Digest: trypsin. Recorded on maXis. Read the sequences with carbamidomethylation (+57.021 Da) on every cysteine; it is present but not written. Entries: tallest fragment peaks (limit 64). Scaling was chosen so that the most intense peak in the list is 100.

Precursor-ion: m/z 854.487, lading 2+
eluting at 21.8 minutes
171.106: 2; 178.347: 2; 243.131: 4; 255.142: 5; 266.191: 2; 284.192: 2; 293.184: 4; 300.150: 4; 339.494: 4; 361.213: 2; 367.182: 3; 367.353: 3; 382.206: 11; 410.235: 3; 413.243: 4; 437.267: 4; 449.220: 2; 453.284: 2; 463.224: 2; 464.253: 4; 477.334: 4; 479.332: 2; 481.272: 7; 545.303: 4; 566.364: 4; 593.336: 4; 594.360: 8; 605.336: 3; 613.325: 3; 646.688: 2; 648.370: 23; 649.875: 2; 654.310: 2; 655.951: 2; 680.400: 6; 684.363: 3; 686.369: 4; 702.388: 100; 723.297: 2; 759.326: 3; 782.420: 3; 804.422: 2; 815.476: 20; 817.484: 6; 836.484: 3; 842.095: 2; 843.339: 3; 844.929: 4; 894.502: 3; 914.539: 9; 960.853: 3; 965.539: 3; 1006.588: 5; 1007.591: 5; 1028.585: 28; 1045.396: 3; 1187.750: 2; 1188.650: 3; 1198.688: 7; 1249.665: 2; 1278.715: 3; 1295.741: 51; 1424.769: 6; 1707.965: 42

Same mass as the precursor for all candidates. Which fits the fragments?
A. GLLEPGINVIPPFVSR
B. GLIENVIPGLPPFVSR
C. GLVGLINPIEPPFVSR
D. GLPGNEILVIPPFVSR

The answer is GLLEPGINVIPPFVSR, option A. Matched ions (b and y): 14 for A, 11 for B, 4 for C and 6 for D.

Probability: 99%
Matched peaks:
ion	m/z
internal LE	243.131
b3-H2O	266.191
b3	284.192
y3	361.213
internal PGIN	382.206
b4	413.243
internal PGINV	481.272
internal PGINVI	594.360
y5	605.336
y12^2	648.370
b7	680.400
y6	702.388
y7	815.476
y8	914.539
b10	1006.588
b10+i	1007.591
y9	1028.585
y11	1198.688
y12-NH3	1278.715
y12	1295.741
y13	1424.769
parent	1707.965